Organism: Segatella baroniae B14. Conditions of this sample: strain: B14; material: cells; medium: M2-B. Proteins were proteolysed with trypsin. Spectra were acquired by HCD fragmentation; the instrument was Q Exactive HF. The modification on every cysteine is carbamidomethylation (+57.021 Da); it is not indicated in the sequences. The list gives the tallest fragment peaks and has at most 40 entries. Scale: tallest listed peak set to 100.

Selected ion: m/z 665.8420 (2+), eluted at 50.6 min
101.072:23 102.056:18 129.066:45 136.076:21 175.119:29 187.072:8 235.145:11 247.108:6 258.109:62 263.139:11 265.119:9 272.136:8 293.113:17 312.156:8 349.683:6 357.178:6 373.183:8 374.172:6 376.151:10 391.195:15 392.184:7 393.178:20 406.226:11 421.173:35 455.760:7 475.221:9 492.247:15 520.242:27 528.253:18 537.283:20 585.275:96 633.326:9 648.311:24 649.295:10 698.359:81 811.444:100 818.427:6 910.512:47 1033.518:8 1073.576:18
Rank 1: GAEYVILGHSER
Match confidence: very strong
Formula: C58H91N17O19 | Theoretical neutral mass: 1329.6677 Da | Matched intensity: 86% | Cleavages seen: 9 of 11 | Organism: Segatella baroniae | Observed mass: 1329.669 Da | Specificity: one end was not made by the enzyme | Residues the ladder does not order: G1-A2, S10-E11
Assignments: [(101.072, "a2"), (102.056, "Imm-E"), (129.066, "b2"), (136.076, "Imm-Y"), (175.119, "y1"), (235.145, "internal YV-CO"), (258.109, "b3"), (263.139, "internal YV"), (265.119, "internal EY-CO"), (293.113, "internal EY"), (349.683, "y6++"), (373.183, "y3-H2O"), (374.172, "y3-NH3"), (391.195, "y3"), (392.184, "internal EYV"), (393.178, "a4"), (406.226, "y7++"), (421.173, "b4"), (455.760, "y8++"), (492.247, "a5"), (520.242, "b5"), (528.253, "y4"), (585.275, "y5"), (633.326, "b6"), (698.359, "y6"), (811.444, "y7"), (910.512, "y8"), (1073.576, "y9")]